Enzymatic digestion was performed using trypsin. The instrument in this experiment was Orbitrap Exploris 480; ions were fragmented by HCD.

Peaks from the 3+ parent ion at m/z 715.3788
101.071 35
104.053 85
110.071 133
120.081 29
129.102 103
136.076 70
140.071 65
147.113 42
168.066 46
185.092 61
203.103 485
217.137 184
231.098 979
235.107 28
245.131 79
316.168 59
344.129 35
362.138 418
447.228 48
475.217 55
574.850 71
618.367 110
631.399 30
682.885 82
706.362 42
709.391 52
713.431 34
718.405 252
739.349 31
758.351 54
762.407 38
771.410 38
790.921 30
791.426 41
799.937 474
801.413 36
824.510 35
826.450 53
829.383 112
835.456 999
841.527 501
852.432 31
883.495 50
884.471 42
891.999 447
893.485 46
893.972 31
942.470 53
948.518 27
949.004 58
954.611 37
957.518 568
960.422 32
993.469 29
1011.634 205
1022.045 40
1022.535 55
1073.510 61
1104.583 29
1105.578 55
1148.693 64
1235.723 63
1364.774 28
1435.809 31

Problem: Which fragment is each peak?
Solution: 147.113 -> y1, 841.527 -> y7, 954.611 -> y8, 1011.634 -> y9, 1148.693 -> y10, 574.850 -> y10++, 1235.723 -> y11, 618.367 -> y11++, 1364.774 -> y12, 682.885 -> y12++, 1435.809 -> y13, 718.405 -> y13++, 799.937 -> y14++, 835.456 -> y15++, 891.999 -> y16++, 957.518 -> y17++, 1022.045 -> y18++, 231.098 -> b2, 362.138 -> b3, 129.102 -> y1-H2O, 791.426 -> y14-NH3++, 826.450 -> y15-H2O++, 948.518 -> y17-H2O++, 949.004 -> y17-NH3++, 344.129 -> b3-H2O, 203.103 -> a2, 217.137 -> internal MI-CO, 235.107 -> internal AY, 245.131 -> internal MI, 316.168 -> internal MIA, 101.071 -> imm. Q, 104.053 -> imm. M, 110.071 -> imm. H, 136.076 -> imm. Y

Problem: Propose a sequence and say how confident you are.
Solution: TEMIAYAESHGIPIRQSLK - 0.99

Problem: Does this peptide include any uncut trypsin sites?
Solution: 1, on the C-terminal side of R15.

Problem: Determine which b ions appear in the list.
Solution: b2 and b3.

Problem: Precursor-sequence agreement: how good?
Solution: m/z (calc) = 715.3771; error = +2.3 ppm.

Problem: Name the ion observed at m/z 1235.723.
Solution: The ion y11 accounts for m/z 1235.723: the last 11 residues (SHGIPIRQSLK), charge 1+.